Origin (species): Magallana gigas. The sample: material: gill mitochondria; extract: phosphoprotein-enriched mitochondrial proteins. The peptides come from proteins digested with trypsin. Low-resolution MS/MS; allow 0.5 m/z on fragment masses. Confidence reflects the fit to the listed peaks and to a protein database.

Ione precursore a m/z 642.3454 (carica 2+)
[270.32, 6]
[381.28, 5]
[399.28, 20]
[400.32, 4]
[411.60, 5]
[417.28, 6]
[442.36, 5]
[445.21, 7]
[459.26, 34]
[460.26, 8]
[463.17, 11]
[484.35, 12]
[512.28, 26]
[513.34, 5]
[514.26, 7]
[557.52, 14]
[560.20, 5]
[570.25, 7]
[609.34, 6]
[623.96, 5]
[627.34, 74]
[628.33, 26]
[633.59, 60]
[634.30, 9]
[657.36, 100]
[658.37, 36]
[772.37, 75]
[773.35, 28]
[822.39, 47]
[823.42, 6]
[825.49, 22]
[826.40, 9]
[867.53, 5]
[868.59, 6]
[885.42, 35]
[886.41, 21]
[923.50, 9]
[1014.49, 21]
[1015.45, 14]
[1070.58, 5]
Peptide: IGVELDPTPNTK
Confidence: 0.50
Runners-up: LGVELDPTPNTK (prob. 0.50)
Measured neutral mass: 1282.676 Da
Matched peaks, taking the likeliest candidate:
| m/z | ion |
|---|---|
| 270.32 | b3 |
| 381.28 | b4-H2O |
| 399.28 | b4 |
| 400.32 | b4 isotope |
| 442.36 | y4-NH3 |
| 459.26 | y4 |
| 460.26 | y4 isotope |
| 484.35 | a5 |
| 512.28 | b5 |
| 513.34 | b5 isotope |
| 557.52 | y10++ |
| 560.20 | y5 |
| 609.34 | b6-H2O |
| 627.34 | b6 |
| 628.33 | b6 isotope |
| 633.59 | precursor-H2O++ |
| 634.30 | precursor-NH3++ |
| 657.36 | y6 |
| 658.37 | y6 isotope |
| 772.37 | y7 |
| 773.35 | y7 isotope |
| 825.49 | b8 |
| 826.40 | b8 isotope |
| 867.53 | y8-H2O |
| 868.59 | y8-NH3 |
| 885.42 | y8 |
| 886.41 | y8 isotope |
| 1014.49 | y9 |
| 1015.45 | y9 isotope |